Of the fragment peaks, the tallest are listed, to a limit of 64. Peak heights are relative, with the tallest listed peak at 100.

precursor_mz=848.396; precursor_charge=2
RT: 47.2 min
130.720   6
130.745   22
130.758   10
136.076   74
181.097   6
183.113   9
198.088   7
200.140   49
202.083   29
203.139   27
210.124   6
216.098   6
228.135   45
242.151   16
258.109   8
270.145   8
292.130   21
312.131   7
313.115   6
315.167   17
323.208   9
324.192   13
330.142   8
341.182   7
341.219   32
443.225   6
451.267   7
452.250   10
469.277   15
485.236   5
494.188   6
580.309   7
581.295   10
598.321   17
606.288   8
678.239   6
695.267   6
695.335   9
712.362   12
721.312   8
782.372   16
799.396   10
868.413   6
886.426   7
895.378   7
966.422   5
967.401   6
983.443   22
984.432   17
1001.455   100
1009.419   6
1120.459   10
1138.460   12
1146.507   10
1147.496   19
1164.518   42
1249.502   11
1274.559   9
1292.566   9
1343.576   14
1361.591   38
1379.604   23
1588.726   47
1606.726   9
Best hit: QVLQENSSDYQSNLA
Confidence: 0.99
Chemical formula: C70H110N20O29
Matched intensity: 84%
Backbone bonds with an ion: 13 of 14
Species: Homo sapiens
Order not fixed by the main ion series: Q1-V2
Peak annotations: 136.076: Y immonium, 198.088: int(QS-H2O), 200.140: a2, 202.083: int(NS), 203.139: y2, 210.124: b2-H2O, 216.098: int(QS), 228.135: b2, 242.151: int(LQ), 258.109: int(QE), 292.130: int(YQ), 312.131: int(QSN-H2O), 315.167: int(SNL), 323.208: b3-H2O, 324.192: b3-NH3, 330.142: int(QSN), 341.219: b3, 443.225: int(QSNL), 451.267: b4-H2O, 452.250: b4-NH3, 469.277: b4, 485.236: int(LQEN), 494.188: int(SDYQ), 580.309: b5-H2O, 581.295: b5-NH3, 598.321: b5, 695.335: y6, 712.362: b6, 782.372: b7-NH3, 799.396: b7, 868.413: b8-H2O, 886.426: b8, 966.422: y9-H2O, 967.401: y9-NH3, 983.443: b9-H2O, 984.432: y9, 1001.455: b9, 1146.507: b10-H2O, 1147.496: b10-NH3, 1164.518: b10, 1274.559: b11-H2O, 1292.566: b11, 1361.591: b12-H2O, 1379.604: b12, 1588.726: b14-H2O, 1606.726: b14

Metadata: The sample was obtained from Homo sapiens. The sample: strain: Fibro-iPSC; material: cells; treatment: untreated; extract: MHC class I immunoprecipitation (W6/32). Prep note: protease digestion skipped. The measurements were made on Q Exactive HF.